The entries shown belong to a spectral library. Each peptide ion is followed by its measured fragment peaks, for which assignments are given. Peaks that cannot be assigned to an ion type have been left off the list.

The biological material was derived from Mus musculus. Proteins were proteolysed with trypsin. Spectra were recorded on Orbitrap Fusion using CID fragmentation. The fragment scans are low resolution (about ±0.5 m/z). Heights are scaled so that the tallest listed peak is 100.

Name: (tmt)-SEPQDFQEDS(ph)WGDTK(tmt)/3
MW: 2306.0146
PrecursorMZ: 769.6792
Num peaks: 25
376.29 13 y1
377.31 2 y1 13C
446.16 11 b2
477.28 13 y2
478.38 5 y2 13C
510.33 3 y7-H3PO4++
531.22 4 b7++
592.31 8 y3
593.15 2 y3 13C
623.66 2 y8++
649.37 33 y4
650.48 8 y4 13C
671.44 4 b4
737.43 100 precursor-H3PO4+++
781.23 20 b11-H3PO4++
786.40 5 b5
787.42 2 b5 13C
933.45 7 b6
934.38 4 b6 13C
966.64 15 b14++
1002.54 3 y6
1061.45 7 b7
1190.68 4 b8
1191.65 3 b8 13C
1305.55 3 b9
P(correct): 99%

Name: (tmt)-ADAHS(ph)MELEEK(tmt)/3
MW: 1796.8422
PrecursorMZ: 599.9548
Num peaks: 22
347.13 8 b5-H3PO4++
376.27 13 y1
377.35 1 y1 13C
396.34 4 b5++
412.80 11 b6-H3PO4++
416.22 13 b2
417.30 1 b2 13C
477.25 12 b7-H3PO4++
505.27 22 y2
506.30 2 y2 13C
526.27 45 b7++
533.74 9 b8-H3PO4++
567.41 100 precursor-H3PO4+++
573.82 4 b8-H2O++
582.80 16 b8++
624.31 3 b4
634.40 22 y3
635.49 3 y3 13C
647.41 19 b9++ or y8-H2O++
691.79 8 y9++
711.68 8 b10++
876.52 5 y5
P(correct): 99%